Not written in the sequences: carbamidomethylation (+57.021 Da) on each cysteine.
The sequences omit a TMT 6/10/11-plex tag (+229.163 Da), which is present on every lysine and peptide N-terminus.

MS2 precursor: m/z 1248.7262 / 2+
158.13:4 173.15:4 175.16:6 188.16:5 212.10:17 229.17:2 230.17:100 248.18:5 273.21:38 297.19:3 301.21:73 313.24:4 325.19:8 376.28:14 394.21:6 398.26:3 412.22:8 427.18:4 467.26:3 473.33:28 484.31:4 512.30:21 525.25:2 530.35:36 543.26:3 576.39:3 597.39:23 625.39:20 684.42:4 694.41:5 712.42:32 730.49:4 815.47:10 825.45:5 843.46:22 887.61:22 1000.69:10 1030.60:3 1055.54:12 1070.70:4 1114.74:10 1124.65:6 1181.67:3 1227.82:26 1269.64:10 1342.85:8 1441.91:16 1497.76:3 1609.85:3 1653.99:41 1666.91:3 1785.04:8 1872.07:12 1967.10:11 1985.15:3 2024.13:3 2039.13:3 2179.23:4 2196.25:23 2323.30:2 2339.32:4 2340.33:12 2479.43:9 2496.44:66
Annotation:
212.10: PN internal
230.17: tag ion
273.21: a1
301.21: b1
325.19: PNI internal
376.28: y1
398.26: b2
412.22: PNIS internal
427.18: PDVD internal
473.33: y2
484.31: a3
512.30: b3
530.35: y3
543.26: PNISM internal
597.39: a4
625.39: b4
684.42: a5
694.41: b5-H2O
712.42: b5
815.47: a6
825.45: b6-H2O
843.46: b6
887.61: y4
1000.69: y5
1055.54: b8
1114.74: y6
1227.82: y7
1269.64: b10
1342.85: y8
1441.91: y9
1609.85: b13
1653.99: y11
1785.04: y12
1872.07: y13
1967.10: b14
1985.15: y14
2024.13: b15
2179.23: y16-NH3
2196.25: y16
2496.44: p
Possible sequences: {"APNISMPDVDLNLKGPK": "secure"}
Mods: only the fixed ones
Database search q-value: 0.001
Source protein: Neuroblast differentiation-associated protein AHNAK (AHNAK, Q09666)
Position in protein: 2450-2466
Taxon: Homo sapiens
Observed mass: 2495.438 Da
Order not fixed by the main ion series: P7-D8

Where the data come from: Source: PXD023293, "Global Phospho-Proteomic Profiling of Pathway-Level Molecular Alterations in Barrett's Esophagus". The specimen is from Homo sapiens. Sample details: material: esophageal biopsy; multiplexed: Barrett's esophagus, paired adjacent normal and non-Barrett's control biopsies. The peptides come from proteins digested with trypsin. For these measurements the instrument was Q Exactive HF-X. Fragment m/z values are singly charged equivalents where a charge could be assigned, and as recorded otherwise.